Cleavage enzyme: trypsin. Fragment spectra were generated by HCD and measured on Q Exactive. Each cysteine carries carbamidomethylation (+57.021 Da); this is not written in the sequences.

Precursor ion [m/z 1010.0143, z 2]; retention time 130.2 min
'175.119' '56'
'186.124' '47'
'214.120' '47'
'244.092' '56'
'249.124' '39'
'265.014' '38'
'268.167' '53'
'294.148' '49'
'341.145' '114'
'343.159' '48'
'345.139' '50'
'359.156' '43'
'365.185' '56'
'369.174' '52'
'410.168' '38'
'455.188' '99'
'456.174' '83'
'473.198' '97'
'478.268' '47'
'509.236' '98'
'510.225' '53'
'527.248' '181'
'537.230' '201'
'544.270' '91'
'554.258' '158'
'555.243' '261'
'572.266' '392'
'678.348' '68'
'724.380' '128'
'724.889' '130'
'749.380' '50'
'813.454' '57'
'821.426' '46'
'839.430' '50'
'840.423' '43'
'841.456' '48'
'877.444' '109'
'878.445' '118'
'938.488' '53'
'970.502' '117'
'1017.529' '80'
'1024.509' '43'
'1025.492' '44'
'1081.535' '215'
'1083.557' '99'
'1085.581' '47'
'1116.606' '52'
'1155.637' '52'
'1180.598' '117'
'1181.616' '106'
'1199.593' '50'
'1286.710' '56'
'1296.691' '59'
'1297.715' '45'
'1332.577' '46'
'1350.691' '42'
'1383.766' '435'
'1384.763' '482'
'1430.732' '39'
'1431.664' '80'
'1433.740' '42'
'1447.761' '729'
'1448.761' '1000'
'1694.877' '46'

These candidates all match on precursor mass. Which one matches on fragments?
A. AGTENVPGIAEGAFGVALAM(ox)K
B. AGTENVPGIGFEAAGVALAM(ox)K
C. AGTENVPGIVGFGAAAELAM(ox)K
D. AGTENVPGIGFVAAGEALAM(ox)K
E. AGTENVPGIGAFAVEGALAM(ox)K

Pick C, AGTENVPGIVGFGAAAELAM(ox)K. Totals of matched b and y ions: 11 for A, 11 for B, 18 for C, 13 for D and 11 for E.

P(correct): 0.99
Annotation:
ion	m/z
y(15) isotope	1448.76
y(15)	1447.76
y(15)-CH4SO isotope	1384.76
y(15)-CH4SO	1383.77
b(6)	572.27
b(6)-NH3	555.24
y(11)	1081.54
b(6)-H2O	554.26
y(15)++	724.38
y(9) isotope	878.45
y(12)	1180.60
b(4)-H2O	341.15
y(9)	877.44
b(5)-H2O	455.19
b(5)	473.20
a(6)	544.27
b(5)-NH3	456.17
y(11)-CH4SO	1017.53
y(6)	678.35
y(3)	365.19
y(14)-CH4SO	1286.71
internal EN	244.09
internal PGI	268.17
b(10)	938.49
y(12)-CH4SO	1116.61
y(7)	749.38
b(9)	839.43
internal TEN	345.14
b(13)	1199.59
y(2)	294.15
internal ENV	343.16
y(4)	478.27
internal NV-CO	186.12
internal NV	214.12
b(4)	359.16
y(10)	1024.51
y(14)	1350.69
y(15)-NH3	1430.73